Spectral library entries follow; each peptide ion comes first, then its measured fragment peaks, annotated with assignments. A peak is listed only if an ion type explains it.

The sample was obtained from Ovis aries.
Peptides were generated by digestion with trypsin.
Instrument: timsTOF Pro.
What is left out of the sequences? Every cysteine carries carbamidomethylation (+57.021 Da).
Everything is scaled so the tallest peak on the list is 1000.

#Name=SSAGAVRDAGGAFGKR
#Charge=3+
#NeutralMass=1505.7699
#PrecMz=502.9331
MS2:
318.19 [65] y6²⁺
517.78 [65] y10²⁺
567.32 [210] y11²⁺
578.34 [114] y5
602.83 [306] y12²⁺
622.33 [59] y13-H2O²⁺
622.83 [140] y13-NH3²⁺
631.34 [1000] y13²⁺
666.86 [773] y14²⁺
701.87 [100] y15-NH3²⁺
710.39 [72] y15²⁺
763.43 [65] y8
Probability: 0.99

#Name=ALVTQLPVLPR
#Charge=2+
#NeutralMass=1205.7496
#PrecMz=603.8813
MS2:
272.17 [76] y2
284.20 [77] b3
329.18 [52] int VTQ
367.23 [211] b4-H2O
385.25 [241] b4
462.28 [55] y8²⁺
503.32 [149] y9-NH3²⁺
581.38 [1000] y5
626.39 [72] b6
694.46 [540] y6
804.51 [43] b8-H2O
822.52 [131] b8
923.57 [507] y8
1022.65 [50] y9
Probability: 0.99

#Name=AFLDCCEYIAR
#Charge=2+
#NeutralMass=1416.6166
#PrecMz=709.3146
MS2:
486.21 [269] y7²⁺
522.30 [459] y4
591.25 [60] y9-H2O²⁺
600.27 [64] y9²⁺
651.35 [95] y5
811.38 [374] y6
971.41 [388] y7
1068.43 [57] y8-H2O
1069.43 [57] y8-H2O+i
1086.44 [1000] y8
1199.52 [157] y9
1200.53 [169] y9+i
Probability: 0.99

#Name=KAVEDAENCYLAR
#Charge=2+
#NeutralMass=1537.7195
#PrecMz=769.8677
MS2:
246.15 [129] y2
271.22 [67] a3
281.20 [161] b3-H2O
410.24 [75] b4-H2O
428.25 [208] b4
522.30 [174] y4
543.28 [526] b5
614.31 [471] b6
661.79 [152] y11-NH3²⁺
682.32 [147] y5
725.34 [82] b7-H2O
761.36 [315] p-NH3²⁺
761.86 [347] p-NH3²⁺+i
796.37 [454] y6
925.42 [253] y7
996.46 [650] y8
1111.48 [594] y9
1222.51 [151] y10-H2O
1240.52 [1000] y10
1339.59 [320] y11
1410.64 [198] y12
Probability: 0.99